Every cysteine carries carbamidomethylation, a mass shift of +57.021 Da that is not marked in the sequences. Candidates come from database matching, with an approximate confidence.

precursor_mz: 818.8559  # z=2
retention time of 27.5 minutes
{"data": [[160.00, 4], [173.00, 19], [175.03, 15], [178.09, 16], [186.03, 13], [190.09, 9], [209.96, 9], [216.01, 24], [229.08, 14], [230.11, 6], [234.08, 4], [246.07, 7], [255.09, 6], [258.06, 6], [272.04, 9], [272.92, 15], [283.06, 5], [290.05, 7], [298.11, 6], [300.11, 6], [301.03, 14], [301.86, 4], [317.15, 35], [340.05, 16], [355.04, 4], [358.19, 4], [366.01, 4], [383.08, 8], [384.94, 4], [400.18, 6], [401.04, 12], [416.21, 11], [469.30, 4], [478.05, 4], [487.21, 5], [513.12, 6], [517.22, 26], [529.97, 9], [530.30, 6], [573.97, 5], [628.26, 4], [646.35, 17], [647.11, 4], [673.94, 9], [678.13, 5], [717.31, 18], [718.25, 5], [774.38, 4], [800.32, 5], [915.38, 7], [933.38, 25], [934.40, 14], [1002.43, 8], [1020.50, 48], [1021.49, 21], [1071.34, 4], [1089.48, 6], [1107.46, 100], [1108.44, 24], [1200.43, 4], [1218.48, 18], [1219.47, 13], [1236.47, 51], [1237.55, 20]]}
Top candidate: (carb)-GDGQESSDTAETVAAR (prob. 0.70)
Peak labels: 175.03 y1, 246.07 y2, 317.15 y3, 416.21 y4, 517.22 y5, 646.35 y6, 717.31 y7, 933.38 y9, 1020.50 y10, 1107.46 y11, 1236.47 y12, 216.01 b2, 272.92 b3, 401.04 b4, 529.97 b5, 229.08 y2-NH3, 300.11 y3-NH3, 628.26 y6-H2O, 800.32 y8-H2O, 915.38 y9-H2O, 1002.43 y10-H2O, 1089.48 y11-H2O, 1218.48 y12-H2O, 673.94 y13-H2O^2, 255.09 b3-H2O, 383.08 b4-H2O, 513.12 b5-NH3, 718.25 y7+i, 934.40 y9+i, 1021.49 y10+i, 1108.44 y11+i, 1237.55 y12+i

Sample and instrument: Cleavage enzyme: trypsin. MS/MS fragmentation: HCD. Expect fragment mass errors of up to 0.5 m/z.